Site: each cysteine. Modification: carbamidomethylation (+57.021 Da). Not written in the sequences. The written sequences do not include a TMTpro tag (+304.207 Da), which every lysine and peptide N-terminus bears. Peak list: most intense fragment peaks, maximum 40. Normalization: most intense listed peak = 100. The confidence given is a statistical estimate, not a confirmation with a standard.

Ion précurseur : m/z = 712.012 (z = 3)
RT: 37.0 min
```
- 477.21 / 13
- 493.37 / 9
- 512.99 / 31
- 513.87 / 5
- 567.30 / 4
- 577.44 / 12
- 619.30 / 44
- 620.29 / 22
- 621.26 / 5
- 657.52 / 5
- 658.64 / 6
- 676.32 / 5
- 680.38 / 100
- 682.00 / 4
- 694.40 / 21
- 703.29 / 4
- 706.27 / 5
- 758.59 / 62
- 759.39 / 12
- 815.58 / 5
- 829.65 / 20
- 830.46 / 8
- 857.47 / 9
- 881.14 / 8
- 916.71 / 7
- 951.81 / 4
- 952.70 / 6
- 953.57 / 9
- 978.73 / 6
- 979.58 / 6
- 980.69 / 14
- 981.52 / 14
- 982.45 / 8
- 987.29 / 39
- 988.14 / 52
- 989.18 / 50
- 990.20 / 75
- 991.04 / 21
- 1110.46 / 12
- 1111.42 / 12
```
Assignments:
758.59,b8 2+
619.30,y6
512.99,b4 2+
620.29,y6 isotope
829.65,y12 2+
981.52,y9
980.69,b13 2+
477.21,b2
1110.46,y10
577.44,b5 2+
881.14,b11 2+
982.45,y9 isotope
916.71,b12 2+
815.58,b10 2+
657.52,b6 2+
706.27,parent-H2O 3+
Best candidate: GDKDECSDGGMAQR, 99%
Modifications: only the fixed ones; Protein: Centrosomal protein 170B (Cep170b, D4A1G8); Taxon: Rattus norvegicus; Neutral mass: 2133.014 Da; Order taken from the database: G1-D2, K3-D4, S7-D8

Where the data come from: The sample material stems from Rattus norvegicus. Experimental condition: strain: Sprague Dawley; material: supraoptic nucleus (neuronal cell bodies); group: treatments mixed within TMT plex: control and 48 h water deprivation; fraction: 12. Peptides were generated by digestion with trypsin. Data were collected with CID fragmentation on Orbitrap Fusion Lumos. Fragment m/z values are accurate only to about 0.5.